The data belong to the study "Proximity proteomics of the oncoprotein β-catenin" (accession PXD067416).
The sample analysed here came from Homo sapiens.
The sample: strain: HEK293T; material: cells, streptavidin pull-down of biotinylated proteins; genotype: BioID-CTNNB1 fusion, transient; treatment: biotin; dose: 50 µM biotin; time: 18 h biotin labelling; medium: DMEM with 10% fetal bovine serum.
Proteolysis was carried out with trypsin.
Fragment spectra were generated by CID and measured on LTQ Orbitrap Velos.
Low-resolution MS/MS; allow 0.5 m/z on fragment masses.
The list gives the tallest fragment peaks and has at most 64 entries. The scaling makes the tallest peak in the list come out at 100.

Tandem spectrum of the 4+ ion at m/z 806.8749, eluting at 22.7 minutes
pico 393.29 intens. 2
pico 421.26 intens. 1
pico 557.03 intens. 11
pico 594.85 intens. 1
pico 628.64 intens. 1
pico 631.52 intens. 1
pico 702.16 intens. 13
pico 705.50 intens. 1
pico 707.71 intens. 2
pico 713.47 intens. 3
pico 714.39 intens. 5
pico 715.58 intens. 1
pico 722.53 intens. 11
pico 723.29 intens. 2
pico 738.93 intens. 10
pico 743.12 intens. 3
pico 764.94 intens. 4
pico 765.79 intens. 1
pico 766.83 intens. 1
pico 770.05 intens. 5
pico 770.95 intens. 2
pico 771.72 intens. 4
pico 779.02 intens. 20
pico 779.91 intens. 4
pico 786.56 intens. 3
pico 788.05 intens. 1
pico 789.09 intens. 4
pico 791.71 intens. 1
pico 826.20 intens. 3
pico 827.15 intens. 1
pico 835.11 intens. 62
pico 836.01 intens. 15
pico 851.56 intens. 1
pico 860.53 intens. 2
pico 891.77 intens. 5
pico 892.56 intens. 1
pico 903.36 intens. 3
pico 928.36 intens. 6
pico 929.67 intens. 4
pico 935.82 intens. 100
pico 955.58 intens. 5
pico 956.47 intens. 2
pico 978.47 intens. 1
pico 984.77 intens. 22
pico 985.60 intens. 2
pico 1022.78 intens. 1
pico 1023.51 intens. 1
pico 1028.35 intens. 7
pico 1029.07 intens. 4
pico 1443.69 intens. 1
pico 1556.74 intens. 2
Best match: unassigned